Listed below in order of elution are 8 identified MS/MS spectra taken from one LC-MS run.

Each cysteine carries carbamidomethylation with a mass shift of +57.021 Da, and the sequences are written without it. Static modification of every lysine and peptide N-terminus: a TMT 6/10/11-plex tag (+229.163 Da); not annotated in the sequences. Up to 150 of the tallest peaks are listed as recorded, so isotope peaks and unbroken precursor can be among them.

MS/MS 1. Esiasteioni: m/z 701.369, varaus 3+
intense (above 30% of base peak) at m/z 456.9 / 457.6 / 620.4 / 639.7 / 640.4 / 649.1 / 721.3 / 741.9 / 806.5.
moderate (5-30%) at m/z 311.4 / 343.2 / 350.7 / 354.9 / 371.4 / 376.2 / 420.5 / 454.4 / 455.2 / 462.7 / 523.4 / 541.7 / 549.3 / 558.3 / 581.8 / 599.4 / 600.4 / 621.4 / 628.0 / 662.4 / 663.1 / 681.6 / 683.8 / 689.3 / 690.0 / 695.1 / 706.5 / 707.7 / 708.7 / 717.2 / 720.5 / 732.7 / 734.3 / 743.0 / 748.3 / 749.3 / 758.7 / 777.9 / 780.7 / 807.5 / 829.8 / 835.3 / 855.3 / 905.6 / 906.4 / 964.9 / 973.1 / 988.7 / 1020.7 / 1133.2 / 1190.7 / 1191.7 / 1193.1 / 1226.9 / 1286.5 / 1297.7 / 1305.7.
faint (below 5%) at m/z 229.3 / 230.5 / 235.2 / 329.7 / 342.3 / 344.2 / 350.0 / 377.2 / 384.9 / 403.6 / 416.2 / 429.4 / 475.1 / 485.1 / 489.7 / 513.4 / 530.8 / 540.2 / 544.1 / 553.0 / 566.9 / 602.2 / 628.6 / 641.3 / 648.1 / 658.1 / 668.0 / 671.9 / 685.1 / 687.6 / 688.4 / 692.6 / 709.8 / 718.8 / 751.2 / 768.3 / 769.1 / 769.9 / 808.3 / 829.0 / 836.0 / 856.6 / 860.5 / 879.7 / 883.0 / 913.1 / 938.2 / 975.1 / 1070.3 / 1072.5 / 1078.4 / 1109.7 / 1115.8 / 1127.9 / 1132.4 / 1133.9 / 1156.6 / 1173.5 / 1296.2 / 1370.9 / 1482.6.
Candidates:
  M[Oxidation]GDVTPEGTYVSPFK | 0.99
Molecular formula: C89[13C]8H150N18[15N]2O29S
Monoisotopic mass: 2101.0807 Da
Bond coverage: 6 of 14
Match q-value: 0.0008
Fragment assignments: 376.2 y1, 523.4 y2, 549.3 b3, 558.3 b9-H2O(2+), 620.4 y3, 621.4 y3 iso1, 639.7 b10-H2O(2+), 649.1 b10(2+), 689.3 b11-H2O(2+) or y4-H2O, 741.9 b12(2+), 749.3 b5, 777.9 y12(2+), 806.5 y5, 807.5 y5 iso1, 1482.6 b12

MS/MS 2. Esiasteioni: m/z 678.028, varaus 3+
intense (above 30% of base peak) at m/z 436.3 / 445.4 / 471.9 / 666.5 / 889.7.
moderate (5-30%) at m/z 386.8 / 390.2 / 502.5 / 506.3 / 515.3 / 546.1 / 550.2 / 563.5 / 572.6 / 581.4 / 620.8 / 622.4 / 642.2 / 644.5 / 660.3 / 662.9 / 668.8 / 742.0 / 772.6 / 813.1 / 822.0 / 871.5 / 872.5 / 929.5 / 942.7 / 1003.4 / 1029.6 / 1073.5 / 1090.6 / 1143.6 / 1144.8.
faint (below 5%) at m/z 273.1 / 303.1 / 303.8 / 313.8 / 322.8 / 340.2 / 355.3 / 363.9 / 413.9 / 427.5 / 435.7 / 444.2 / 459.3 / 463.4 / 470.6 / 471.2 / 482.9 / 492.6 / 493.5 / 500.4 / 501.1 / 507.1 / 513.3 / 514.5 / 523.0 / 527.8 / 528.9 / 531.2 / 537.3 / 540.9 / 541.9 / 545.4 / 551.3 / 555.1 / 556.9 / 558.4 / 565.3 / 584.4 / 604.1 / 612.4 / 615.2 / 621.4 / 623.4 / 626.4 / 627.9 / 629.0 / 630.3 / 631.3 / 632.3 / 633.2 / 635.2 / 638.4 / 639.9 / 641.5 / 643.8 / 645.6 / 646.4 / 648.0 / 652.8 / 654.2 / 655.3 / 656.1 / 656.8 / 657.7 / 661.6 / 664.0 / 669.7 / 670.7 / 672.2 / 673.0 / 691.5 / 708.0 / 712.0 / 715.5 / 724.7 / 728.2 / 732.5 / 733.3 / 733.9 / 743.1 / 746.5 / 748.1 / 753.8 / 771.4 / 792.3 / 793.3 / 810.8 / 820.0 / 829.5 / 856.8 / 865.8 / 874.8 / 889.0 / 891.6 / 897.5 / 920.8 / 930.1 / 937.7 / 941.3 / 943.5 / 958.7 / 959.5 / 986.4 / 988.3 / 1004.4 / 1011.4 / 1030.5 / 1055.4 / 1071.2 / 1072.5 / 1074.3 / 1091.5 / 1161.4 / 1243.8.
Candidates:
  TLSLQVASNPIECSQR | 0.99
Molecular formula: C82[13C]4H147N24[15N]O29S
Monoisotopic mass: 2031.0622 Da
Bond coverage: 10 of 15
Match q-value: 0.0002
Fragment assignments: 390.2 y3, 436.3 b6(2+), 445.4 y7(2+), 471.9 b7(2+), 502.5 y8(2+), 506.3 b8-H2O(2+), 515.3 b8(2+), 550.2 y4, 551.3 y4 iso1, 563.5 b9-H2O(2+), 581.4 y10(2+), 644.5 b4, 645.6 b4 iso1, 742.0 b12(2+), 772.6 b5, 792.3 y6, 793.3 y6 iso1, 871.5 b6, 872.5 b6 iso1, 929.5 b15(2+), 942.7 b7, 943.5 b7 iso1, 1003.4 y8, 1004.4 y8 iso1, 1029.6 b8, 1030.5 b8 iso1, 1073.5 y9-NH3, 1074.3 y9-NH3 iso1, 1090.6 y9, 1091.5 y9 iso1, 1143.6 b9, 1144.8 b9 iso1

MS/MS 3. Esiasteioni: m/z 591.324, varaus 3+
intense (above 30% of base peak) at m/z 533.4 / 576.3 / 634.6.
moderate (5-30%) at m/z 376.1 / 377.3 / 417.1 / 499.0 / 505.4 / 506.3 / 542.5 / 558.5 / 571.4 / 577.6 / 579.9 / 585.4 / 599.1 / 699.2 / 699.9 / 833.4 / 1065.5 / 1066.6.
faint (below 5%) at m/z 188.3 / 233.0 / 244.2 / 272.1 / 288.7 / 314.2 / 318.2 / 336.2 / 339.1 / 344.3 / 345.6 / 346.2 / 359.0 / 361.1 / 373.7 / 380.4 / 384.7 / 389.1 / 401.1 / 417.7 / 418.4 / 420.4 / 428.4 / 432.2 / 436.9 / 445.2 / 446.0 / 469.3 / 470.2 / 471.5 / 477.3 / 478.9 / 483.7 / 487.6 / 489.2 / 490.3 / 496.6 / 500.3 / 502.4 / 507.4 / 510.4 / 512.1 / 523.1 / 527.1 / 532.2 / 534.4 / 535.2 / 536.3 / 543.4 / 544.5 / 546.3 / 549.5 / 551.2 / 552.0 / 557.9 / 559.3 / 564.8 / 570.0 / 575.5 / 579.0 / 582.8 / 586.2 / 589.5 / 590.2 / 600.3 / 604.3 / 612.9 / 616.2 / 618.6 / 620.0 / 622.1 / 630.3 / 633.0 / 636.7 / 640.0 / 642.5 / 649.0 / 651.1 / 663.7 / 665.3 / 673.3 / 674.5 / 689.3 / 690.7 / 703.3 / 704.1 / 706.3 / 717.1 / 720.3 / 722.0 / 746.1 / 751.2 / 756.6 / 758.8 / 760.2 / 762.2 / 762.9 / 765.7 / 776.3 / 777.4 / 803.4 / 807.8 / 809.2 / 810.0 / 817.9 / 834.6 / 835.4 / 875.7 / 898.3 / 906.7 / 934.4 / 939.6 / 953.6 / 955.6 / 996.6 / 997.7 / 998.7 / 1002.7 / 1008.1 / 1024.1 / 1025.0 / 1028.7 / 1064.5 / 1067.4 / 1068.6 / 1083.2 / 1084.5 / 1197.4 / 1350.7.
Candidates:
  M[Oxidation]DEVLYSIAEK | 0.99
Molecular formula: C73[13C]8H132N14[15N]2O25S
Monoisotopic mass: 1770.9479 Da
Bond coverage: 7 of 10
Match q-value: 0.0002
Fragment assignments: 376.1 y1, 389.1 y5(2+), 417.1 b5(2+), 499.0 b6(2+), 505.4 y2, 506.3 y2 iso1, 533.4 b7-H2O(2+), 542.5 b7(2+), 558.5 y3-H2O, 559.3 y3-H2O iso1, 576.3 y3, 585.4 precursor-H2O(3+), 599.1 b8(2+), 634.6 b9(2+), 699.2 b10(2+), 720.3 b4, 833.4 b5, 996.6 b6, 997.7 b6 iso1, 1065.5 b7-H2O

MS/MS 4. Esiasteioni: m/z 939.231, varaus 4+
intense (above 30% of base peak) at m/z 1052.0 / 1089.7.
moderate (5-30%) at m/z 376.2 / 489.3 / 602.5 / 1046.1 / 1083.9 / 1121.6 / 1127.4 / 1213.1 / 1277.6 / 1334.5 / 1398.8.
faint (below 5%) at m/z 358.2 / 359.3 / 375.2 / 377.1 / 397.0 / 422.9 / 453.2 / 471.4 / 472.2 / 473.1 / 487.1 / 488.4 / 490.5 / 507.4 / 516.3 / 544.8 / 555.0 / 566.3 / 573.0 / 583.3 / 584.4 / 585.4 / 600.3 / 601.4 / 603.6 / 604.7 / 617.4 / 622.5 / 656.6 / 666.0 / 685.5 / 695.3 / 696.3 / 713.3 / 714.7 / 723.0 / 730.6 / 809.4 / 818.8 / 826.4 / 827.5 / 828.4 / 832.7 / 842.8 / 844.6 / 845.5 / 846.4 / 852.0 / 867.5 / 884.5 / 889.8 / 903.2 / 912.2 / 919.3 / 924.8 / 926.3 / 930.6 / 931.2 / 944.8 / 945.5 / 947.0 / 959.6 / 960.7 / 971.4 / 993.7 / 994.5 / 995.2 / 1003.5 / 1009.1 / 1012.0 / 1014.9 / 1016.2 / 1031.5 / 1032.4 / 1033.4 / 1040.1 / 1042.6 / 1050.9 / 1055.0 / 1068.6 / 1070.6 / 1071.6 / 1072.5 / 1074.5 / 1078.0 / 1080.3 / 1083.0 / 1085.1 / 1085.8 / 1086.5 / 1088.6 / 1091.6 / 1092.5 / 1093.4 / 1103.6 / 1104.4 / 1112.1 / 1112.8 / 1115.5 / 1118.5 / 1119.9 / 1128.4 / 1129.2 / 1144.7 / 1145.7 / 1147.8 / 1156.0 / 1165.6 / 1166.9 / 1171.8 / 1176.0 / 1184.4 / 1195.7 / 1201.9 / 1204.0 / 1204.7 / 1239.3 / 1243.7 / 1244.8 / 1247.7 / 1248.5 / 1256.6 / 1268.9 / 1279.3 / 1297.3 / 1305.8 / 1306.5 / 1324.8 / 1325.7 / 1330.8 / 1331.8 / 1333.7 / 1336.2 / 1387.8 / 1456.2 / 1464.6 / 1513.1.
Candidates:
  QDGSPSTELVSGGSDNQVIHWEIEDNQLLK | 0.99
Molecular formula: C156[13C]8H259N41[15N]2O57
Monoisotopic mass: 3752.8899 Da
Bond coverage: 11 of 29
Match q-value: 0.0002
Fragment assignments: 376.2 y1, 377.1 y1 iso1, 489.3 y2, 490.5 y2 iso1, 602.5 y3, 603.6 y3 iso1, 617.4 b4, 730.6 y4, 994.5 b18(2+), 1031.5 b8, 1032.4 b8 iso1, 1119.9 b20(2+), 1243.7 b10, 1244.8 b10 iso1, 1333.7 b23(2+), 1456.2 b25(2+)

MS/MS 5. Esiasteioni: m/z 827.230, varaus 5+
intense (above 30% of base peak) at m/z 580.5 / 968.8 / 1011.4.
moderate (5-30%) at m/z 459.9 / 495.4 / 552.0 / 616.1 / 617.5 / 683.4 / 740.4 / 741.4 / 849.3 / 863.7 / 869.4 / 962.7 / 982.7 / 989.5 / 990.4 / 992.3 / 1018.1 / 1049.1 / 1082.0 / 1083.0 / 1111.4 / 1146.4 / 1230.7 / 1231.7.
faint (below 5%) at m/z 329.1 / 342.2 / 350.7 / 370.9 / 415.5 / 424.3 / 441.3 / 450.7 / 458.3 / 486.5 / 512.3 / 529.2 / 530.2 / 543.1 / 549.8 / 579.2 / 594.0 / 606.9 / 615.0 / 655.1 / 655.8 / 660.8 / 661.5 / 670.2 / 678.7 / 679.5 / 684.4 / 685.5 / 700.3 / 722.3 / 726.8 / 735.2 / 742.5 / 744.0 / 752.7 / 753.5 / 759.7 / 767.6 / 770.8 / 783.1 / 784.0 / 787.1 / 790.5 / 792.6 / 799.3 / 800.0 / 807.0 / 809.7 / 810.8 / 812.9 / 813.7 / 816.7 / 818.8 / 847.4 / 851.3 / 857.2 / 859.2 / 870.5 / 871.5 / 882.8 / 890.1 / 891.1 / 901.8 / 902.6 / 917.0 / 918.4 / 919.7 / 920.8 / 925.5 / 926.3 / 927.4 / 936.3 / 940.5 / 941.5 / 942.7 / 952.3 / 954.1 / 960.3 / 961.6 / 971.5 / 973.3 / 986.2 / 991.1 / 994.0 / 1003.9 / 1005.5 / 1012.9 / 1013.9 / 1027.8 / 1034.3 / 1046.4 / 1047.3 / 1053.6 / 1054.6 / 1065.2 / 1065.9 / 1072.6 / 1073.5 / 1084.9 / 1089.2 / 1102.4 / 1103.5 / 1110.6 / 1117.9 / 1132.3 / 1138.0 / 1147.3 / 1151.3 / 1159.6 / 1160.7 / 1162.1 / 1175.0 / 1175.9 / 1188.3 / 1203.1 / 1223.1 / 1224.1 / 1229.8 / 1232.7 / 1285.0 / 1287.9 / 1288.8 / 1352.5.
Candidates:
  EEETEAAIGAPPTATEGPETKPVLMALAEGPGAEGPR | 0.99
Molecular formula: C173[13C]8H293N43[15N]2O62S
Monoisotopic mass: 4131.1088 Da
Bond coverage: 13 of 36
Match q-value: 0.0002
Fragment assignments: 329.1 y3, 458.3 y4, 459.9 b6(2+), 495.4 b7(2+), 552.0 b8(2+), 580.5 b9(2+), 616.1 b10(2+), 683.4 y7, 684.4 y7 iso1, 740.4 y8, 741.4 y8 iso1, 847.4 b5, 869.4 y9, 870.5 y9 iso1, 918.4 b6, 940.5 y10, 941.5 y10 iso1, 971.5 b7-H2O, 989.5 b7, 990.4 b7 iso1, 1053.6 y11, 1054.6 y11 iso1, 1230.7 b10, 1231.7 b10 iso1

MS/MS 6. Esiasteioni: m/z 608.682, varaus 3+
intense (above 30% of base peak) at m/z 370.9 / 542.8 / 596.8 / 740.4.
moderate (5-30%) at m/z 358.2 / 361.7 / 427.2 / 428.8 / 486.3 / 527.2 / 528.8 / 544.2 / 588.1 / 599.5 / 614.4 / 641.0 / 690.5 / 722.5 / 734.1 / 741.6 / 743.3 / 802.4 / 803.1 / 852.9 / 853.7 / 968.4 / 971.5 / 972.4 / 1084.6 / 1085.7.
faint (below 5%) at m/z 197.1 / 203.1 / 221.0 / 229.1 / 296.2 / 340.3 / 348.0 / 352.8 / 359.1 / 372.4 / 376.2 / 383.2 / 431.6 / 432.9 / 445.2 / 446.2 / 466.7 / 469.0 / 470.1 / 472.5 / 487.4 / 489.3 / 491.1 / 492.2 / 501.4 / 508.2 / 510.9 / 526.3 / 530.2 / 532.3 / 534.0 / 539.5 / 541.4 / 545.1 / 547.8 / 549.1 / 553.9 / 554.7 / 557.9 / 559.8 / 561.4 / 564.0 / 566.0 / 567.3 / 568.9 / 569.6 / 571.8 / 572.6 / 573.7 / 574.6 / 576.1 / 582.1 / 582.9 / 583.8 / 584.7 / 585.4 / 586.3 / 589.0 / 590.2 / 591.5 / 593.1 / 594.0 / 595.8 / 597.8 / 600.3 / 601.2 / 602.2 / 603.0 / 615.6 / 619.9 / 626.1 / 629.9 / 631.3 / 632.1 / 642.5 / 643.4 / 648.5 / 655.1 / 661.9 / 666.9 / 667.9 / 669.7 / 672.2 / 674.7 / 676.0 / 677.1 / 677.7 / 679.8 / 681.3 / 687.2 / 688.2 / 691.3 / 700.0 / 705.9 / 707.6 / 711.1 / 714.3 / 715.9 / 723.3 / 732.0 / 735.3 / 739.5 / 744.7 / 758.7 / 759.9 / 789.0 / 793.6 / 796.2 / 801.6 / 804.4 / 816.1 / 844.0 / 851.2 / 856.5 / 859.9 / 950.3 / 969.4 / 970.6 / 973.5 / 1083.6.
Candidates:
  LSAIEIDIPVVSHTT | 0.99
Molecular formula: C79[13C]4H139N18[15N]O26
Monoisotopic mass: 1823.0243 Da
Bond coverage: 12 of 14
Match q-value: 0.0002
Fragment assignments: 221.0 y2, 358.2 y3, 359.1 y3 iso1, 361.7 y7-H2O(2+), 370.9 y7(2+), 428.8 b6(2+), 445.2 y4, 446.2 y4 iso1, 486.3 b7(2+), 501.4 b3, 541.4 y10(2+), 542.8 b8(2+), 544.2 y5, 545.1 y5 iso1, 591.5 b9(2+), 596.8 y11-H2O(2+), 614.4 b4, 615.6 b4 iso1, 641.0 b10(2+), 690.5 b11(2+), 734.1 b12(2+), 740.4 y7, 743.3 b5, 802.4 b13(2+), 852.9 b14(2+), 856.5 b6, 968.4 y9, 969.4 y9 iso1, 971.5 b7, 972.4 b7 iso1, 1084.6 b8, 1085.7 b8 iso1

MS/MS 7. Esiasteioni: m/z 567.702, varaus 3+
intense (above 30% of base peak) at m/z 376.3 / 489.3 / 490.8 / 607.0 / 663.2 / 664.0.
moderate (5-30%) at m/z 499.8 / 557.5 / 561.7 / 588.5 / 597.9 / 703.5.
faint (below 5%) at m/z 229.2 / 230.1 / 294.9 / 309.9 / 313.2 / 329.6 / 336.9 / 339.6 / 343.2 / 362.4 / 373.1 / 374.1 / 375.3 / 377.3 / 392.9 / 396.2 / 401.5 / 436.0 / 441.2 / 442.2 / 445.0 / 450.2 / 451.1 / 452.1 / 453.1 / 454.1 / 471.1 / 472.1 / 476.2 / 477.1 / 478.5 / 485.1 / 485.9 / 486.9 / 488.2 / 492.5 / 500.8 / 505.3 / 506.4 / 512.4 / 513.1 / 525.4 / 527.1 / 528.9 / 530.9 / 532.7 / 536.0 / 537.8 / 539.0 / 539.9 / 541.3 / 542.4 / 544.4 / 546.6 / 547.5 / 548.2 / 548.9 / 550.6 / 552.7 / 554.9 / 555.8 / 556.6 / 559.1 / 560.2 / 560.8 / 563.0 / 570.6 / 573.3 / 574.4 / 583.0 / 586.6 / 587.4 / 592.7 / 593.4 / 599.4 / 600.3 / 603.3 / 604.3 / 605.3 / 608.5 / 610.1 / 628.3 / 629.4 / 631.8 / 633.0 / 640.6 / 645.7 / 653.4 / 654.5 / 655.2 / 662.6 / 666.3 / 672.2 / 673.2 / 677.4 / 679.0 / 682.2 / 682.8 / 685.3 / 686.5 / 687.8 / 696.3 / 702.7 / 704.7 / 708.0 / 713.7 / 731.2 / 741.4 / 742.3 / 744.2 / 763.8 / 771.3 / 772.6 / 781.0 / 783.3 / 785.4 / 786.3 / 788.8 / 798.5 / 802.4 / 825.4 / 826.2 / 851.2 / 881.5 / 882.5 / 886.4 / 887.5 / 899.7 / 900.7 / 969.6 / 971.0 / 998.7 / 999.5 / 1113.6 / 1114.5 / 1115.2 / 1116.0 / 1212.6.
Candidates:
  LVVSLGTVDVLK | 0.99
Molecular formula: C73[13C]8H143N15[15N]2O21
Monoisotopic mass: 1700.0854 Da
Bond coverage: 6 of 11
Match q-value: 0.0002
Fragment assignments: 376.3 y1, 377.3 y1 iso1, 450.2 b7(2+), 489.3 y2, 490.8 b8-H2O(2+), 499.8 b8(2+), 541.3 b3, 542.4 b3 iso1, 548.2 b9-H2O(2+), 557.5 b9(2+), 561.7 precursor-H2O(3+), 588.5 y3, 597.9 b10-H2O(2+), 607.0 b10(2+), 654.5 b11-H2O(2+), 663.2 b11(2+), 703.5 y4, 704.7 y4 iso1, 899.7 b7, 900.7 b7 iso1, 1113.6 b9, 1114.5 b9 iso1

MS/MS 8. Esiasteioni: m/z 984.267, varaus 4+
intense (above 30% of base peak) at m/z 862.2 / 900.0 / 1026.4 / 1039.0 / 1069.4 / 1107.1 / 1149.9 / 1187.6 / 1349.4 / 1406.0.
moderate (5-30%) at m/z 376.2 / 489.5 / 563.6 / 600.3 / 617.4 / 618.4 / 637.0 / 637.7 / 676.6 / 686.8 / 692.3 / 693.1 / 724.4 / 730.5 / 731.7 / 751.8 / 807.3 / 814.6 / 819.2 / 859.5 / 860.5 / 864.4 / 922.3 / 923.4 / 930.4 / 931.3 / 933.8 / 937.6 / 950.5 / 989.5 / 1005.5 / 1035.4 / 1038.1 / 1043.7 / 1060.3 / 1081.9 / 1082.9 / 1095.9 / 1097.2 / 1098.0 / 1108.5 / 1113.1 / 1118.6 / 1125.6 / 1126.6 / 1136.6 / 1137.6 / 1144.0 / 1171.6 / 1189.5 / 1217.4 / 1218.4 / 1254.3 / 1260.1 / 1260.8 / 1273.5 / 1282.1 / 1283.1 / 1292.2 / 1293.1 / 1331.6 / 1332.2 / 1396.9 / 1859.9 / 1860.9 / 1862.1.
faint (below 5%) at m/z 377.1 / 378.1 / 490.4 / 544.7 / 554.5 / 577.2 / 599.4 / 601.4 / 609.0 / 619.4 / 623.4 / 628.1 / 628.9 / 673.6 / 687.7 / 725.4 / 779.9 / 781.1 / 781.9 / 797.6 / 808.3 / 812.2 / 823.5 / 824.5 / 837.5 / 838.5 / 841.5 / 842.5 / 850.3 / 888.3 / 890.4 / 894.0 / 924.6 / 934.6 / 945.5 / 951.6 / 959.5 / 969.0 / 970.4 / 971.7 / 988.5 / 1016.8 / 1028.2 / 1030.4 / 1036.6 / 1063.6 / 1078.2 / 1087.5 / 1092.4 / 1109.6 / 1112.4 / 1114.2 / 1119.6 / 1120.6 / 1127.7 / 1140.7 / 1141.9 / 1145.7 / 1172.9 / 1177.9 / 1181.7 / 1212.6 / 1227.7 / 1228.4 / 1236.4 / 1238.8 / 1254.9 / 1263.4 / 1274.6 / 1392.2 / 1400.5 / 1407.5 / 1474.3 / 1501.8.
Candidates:
  AFEDDDITHVEGSVDPIRDIEIIHEELQLK | 0.99
Molecular formula: C168[13C]8H279N41[15N]2O58
Monoisotopic mass: 3933.0413 Da
Bond coverage: 18 of 29
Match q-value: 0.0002
Fragment assignments: 376.2 y1, 377.1 y1 iso1, 489.5 y2, 490.4 y2 iso1, 577.2 b3, 599.4 y3-H2O, 600.3 y3-NH3, 617.4 y3, 618.4 y3 iso1, 686.8 b10(2+), 692.3 b4, 730.5 y4, 731.7 y4 iso1, 807.3 b5, 808.3 b5 iso1, 841.5 y5-H2O, 842.5 y5-NH3, 859.5 y5, 860.5 y5 iso1, 922.3 b6, 923.4 b6 iso1, 930.4 b15(2+), 988.5 y6, 1038.1 y15(2+), 1081.9 y26(3+), 1125.6 y7, 1126.6 y7 iso1, 1136.6 b8, 1137.6 b8 iso1, 1217.4 y19(2+), 1227.7 b20(2+), 1273.5 b9, 1274.6 b9 iso1, 1282.1 y20(2+), 1292.2 b21(2+), 1331.6 y21(2+), 1501.8 b11, 1859.9 b15, 1860.9 b15 iso1

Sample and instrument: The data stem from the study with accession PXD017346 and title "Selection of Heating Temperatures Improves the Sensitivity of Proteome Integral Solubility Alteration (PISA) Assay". The sample under study is from Homo sapiens. The study evaluates how the choice of heating temperatures affects the sensitivity of the proteome integral solubility alteration (PISA) thermal shift assay. Human cell line lysate was treated with a ligand (here 10 mM NAD) or control, heated at selected temperatures (52 and 54 °C), and the soluble fractions were compared by TMT-based quantitative proteomics. Experimental condition: material: cell line lysate. Enzyme: trypsin. Spectra were recorded on Orbitrap Fusion using CID fragmentation. Fragment m/z values are accurate only to about 0.5.